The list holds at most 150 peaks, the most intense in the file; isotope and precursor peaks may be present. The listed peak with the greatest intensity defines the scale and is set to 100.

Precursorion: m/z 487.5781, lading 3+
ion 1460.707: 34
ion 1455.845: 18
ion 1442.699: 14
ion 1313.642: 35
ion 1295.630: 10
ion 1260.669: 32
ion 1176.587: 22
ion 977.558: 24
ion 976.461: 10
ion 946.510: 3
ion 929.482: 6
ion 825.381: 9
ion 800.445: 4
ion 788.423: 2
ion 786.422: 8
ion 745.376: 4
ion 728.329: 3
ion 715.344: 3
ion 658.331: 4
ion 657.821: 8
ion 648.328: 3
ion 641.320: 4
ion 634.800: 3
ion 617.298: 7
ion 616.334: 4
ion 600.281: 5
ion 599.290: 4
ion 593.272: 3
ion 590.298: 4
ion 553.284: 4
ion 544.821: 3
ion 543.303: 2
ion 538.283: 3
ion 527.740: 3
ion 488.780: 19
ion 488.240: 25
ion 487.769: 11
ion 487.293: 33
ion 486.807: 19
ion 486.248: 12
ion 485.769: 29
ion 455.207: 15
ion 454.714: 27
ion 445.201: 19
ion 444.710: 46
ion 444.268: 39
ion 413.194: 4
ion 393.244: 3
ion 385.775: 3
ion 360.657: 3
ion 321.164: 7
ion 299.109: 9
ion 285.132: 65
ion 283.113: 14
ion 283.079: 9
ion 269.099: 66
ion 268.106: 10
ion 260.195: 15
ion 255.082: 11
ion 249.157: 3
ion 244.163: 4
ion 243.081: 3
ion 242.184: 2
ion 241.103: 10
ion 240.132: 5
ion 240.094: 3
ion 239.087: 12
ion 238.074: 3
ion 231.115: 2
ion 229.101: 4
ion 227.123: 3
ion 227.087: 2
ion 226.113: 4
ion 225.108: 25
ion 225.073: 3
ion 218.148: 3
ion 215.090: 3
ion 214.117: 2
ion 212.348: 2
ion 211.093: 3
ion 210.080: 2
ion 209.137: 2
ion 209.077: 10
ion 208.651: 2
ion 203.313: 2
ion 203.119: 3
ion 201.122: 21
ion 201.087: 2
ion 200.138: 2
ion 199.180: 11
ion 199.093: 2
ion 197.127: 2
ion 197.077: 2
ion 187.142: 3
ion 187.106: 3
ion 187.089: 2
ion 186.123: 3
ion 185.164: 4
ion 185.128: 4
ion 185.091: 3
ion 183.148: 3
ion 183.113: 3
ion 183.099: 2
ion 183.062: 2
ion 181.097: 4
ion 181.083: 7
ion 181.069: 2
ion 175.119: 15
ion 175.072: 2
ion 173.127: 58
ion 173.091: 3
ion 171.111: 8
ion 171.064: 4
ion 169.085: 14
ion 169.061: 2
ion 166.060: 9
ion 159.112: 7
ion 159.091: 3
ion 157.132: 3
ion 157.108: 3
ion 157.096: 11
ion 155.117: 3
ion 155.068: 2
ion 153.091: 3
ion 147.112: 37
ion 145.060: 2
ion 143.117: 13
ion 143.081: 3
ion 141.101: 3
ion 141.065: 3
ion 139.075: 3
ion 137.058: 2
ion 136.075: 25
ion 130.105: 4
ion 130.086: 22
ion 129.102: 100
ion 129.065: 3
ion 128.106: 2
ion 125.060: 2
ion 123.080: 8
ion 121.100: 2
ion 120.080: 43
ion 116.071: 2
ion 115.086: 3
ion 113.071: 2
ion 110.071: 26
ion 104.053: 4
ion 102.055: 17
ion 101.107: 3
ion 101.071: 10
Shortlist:
1. FHTVSGSK[+68.0262]C[+57.0215]EIK: probable, 85%
2. another sequence or form: outside chance, 15%
Calculated monoisotopic mass: 1459.7130 Da
Bonds covered: 6 of 11
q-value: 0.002
Precursor neutral mass: 1459.712 Da
Order taken from the database: T3-V4, S5-S7, K8-E10
Ions assigned:
  129.102 y1-H2O
  285.132 b2
  120.080 imm F
  147.112 y1
  1313.642 y11
  1460.707 prec
  110.071 imm H
  130.086 y1-NH3
  1176.587 y10
  102.055 imm E
  260.195 y2
  1295.630 y11-H2O
  976.461 y8
  745.376 y5
  130.105 y1-H2O M+1
  527.740 b9-H2O^2
  101.107 imm K
  648.328 y11-H2O^2
  242.184 y2-H2O

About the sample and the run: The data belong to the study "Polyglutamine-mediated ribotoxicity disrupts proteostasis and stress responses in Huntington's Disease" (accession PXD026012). Species listed for the study: Homo sapiens and Mus musculus. Digested with trypsin. Charge deconvolution was applied to those fragments whose charge was readable.